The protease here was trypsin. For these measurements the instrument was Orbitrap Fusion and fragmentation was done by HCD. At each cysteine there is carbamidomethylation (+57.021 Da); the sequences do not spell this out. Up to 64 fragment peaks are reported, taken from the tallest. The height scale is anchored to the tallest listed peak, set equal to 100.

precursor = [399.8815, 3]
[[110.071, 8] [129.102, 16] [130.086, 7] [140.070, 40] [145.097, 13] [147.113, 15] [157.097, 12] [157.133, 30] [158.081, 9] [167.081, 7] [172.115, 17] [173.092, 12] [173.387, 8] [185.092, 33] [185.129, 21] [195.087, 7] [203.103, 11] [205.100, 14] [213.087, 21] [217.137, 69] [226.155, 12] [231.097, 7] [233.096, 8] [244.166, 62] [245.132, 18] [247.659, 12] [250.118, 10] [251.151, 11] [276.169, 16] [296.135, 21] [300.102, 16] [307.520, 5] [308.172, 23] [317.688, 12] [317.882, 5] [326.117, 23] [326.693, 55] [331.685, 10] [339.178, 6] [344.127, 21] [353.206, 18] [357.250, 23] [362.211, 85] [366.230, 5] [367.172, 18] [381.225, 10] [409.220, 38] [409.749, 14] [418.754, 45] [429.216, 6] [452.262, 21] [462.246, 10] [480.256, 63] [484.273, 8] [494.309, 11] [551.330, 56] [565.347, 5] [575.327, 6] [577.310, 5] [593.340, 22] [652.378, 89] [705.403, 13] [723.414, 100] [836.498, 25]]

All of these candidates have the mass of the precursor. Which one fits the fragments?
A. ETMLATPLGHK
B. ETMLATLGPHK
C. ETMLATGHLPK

C
Looking at matched b and y ions, we get 11 for A, 12 for B and 15 for C.

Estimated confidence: 0.99
What each peak is: 147.113 (y1), 244.166 (y2), 357.250 (y3), 494.309 (y4), 247.659 (y4(2+)), 551.330 (y5), 276.169 (y5(2+)), 652.378 (y6), 326.693 (y6(2+)), 723.414 (y7), 362.211 (y7(2+)), 836.498 (y8), 418.754 (y8(2+)), 484.273 (y9(2+)), 231.097 (b2), 129.102 (y1-H2O), 130.086 (y1-NH3), 226.155 (y2-H2O), 317.688 (y6-H2O(2+)), 705.403 (y7-H2O), 353.206 (y7-H2O(2+)), 409.749 (y8-H2O(2+)), 213.087 (b2-H2O), 344.127 (b3-H2O), 203.103 (a2), 145.097 (int AT-CO), 157.133 (int LA-CO), 173.092 (int AT), 185.129 (int LA), 195.087 (int GH), 205.100 (int TM-CO), 217.137 (int ML-CO), 233.096 (int TM), 245.132 (int ML), 251.151 (int HL), 296.135 (int TGH), 308.172 (int GHL), 367.172 (int ATGH), 409.220 (int TGHL), 110.071 (immonium H)